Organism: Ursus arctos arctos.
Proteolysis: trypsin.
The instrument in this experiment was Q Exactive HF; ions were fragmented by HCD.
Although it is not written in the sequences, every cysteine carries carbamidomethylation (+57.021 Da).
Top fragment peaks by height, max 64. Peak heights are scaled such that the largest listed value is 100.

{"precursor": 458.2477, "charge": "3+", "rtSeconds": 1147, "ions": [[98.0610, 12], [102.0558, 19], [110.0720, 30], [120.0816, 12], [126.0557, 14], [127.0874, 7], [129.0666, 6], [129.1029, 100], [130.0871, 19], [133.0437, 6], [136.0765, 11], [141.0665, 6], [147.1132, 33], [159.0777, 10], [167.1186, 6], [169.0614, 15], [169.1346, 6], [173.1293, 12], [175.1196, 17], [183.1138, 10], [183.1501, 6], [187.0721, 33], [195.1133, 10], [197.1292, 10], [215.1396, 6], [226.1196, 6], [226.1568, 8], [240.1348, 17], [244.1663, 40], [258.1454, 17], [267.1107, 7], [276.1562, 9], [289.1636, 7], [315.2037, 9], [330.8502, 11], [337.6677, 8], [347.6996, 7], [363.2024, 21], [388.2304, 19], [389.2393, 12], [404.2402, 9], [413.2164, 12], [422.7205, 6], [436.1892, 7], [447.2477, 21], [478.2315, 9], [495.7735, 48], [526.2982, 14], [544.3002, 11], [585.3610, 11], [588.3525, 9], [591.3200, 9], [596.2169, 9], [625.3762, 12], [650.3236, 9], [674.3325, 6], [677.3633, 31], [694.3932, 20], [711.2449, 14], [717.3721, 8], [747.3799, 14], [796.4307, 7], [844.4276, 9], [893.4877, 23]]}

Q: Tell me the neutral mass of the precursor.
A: Taking the proton mass 1.00728 off the m/z and then multiplying by 3 gives 1371.721 Da.

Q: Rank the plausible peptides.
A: EGVPPPSASHVAPK (confidence 0.99)

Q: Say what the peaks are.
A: a1 at 102.0558, imm(H) at 110.0720, y1-H2O at 129.1029, y1-NH3 at 130.0871, y1 at 147.1132, a2 at 159.0777, b2-H2O at 169.0614, b2 at 187.0721, y2-H2O at 226.1568, y2 at 244.1663, a3 at 258.1454, y3 at 315.2037, y11+++ at 363.2024, y9++ at 447.2477, y10++ at 495.7735, y11++ at 544.3002, y8 at 796.4307, y9 at 893.4877